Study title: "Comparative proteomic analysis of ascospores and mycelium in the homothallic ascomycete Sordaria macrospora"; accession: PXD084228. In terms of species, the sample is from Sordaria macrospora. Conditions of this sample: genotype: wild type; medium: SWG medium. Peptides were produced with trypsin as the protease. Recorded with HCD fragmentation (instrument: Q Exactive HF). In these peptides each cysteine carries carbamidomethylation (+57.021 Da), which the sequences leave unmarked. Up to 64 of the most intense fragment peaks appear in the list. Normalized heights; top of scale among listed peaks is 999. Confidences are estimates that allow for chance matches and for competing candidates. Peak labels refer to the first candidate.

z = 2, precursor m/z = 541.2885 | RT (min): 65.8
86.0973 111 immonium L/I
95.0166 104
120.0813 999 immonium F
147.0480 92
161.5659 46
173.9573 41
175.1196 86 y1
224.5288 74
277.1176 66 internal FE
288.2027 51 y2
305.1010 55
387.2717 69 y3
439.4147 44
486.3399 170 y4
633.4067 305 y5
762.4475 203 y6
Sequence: DGFEFVVLR 0.99
Modifications: none | Chemical formula: C51H76N12O14 | Calculated monoisotopic mass: 1080.5604 Da | Error: +1.9 ppm | Explained intensity: 82% | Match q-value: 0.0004